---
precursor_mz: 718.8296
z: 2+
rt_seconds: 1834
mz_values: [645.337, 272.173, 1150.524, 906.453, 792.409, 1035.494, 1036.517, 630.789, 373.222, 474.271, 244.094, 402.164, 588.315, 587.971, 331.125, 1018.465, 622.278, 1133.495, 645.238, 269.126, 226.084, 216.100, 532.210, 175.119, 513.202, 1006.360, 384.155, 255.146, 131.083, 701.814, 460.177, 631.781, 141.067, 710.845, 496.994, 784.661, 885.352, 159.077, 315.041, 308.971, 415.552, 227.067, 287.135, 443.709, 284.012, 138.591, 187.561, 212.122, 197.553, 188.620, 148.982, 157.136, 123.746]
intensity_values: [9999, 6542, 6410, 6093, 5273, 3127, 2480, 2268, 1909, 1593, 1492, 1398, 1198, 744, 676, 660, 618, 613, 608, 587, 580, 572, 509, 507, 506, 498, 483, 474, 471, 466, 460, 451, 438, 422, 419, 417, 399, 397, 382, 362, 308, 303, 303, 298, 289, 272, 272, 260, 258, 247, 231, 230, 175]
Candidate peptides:
  ASQDENFGNTTPR	99%
PTMs: none
Chemical formula: C58H89N19O24
Calculated mass: 1435.6328 Da
Error: +8.3 ppm
Explained intensity: 81%
Source protein: Nuclear pore complex protein Nup107 (NUP107, P57740)
Protein positions: 36-48
Protein's organism: Homo sapiens
Neutral mass: 1435.645 Da
Order taken from the database: A1-S2
Ions assigned: {"175.119": "y1", "272.173": "y2", "373.222": "y3", "474.271": "y4", "588.315": "y5", "645.337": "y6", "792.409": "y7", "906.453": "y8", "1035.494": "y9", "1150.524": "y10", "159.077": "b2", "287.135": "b3", "402.164": "b4", "255.146": "y2-NH3", "1018.465": "y9-NH3", "1133.495": "y10-NH3", "630.789": "y11-H2O^2", "141.067": "b2-H2O", "269.126": "b3-H2O", "384.155": "b4-H2O", "513.202": "b5-H2O", "131.083": "a2", "216.100": "int(SQ)", "244.094": "int(QD)", "331.125": "int(SQD)"}

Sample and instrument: The sample analysed here came from Homo sapiens. Dissociation method: HCD.